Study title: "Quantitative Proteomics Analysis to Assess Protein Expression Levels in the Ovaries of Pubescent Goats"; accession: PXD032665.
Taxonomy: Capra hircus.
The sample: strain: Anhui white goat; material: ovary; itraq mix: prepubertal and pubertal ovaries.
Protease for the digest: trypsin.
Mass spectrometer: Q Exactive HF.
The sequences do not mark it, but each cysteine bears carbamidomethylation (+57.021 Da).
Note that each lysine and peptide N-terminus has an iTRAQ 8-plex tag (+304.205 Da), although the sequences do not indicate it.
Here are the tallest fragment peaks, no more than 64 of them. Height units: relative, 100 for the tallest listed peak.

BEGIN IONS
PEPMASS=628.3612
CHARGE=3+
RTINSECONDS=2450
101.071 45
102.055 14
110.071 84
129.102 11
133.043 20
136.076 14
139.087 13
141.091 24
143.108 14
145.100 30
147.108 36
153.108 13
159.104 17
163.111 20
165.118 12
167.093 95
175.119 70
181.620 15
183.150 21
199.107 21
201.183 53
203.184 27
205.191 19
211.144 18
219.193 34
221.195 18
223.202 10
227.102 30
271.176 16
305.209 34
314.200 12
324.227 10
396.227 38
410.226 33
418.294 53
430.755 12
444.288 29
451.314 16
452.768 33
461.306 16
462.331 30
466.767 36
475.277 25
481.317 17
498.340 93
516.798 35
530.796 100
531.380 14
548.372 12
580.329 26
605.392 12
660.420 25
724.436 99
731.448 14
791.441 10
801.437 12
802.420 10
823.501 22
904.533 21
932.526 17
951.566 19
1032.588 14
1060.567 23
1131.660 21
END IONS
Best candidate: RPCTIQVPEPILR [99%]
Mods: only the fixed ones | Molecular formula: C76[13C]7H143N24[15N]O22S | Calculated mass: 1882.0765 Da | Precursor mass error: -7.8 ppm | Matched intensity: 39% | Observed mass: 1882.062 Da
Ions assigned: 101.071 (Q immonium), 102.055 (E immonium), 133.043 (C(cam) immonium), 175.119 (y1), 271.176 (y2-NH3), 314.200 (y5^2), 324.227 (internal-PIL), 410.226 (b4^2), 461.306 (b1), 466.767 (b5^2), 481.317 (y4-NH3), 498.340 (y4), 530.796 (b6^2), 580.329 (b7^2), 724.436 (y6), 801.437 (b4-H2O), 802.420 (b4-NH3), 823.501 (y7), 904.533 (a5), 932.526 (b5), 951.566 (y8)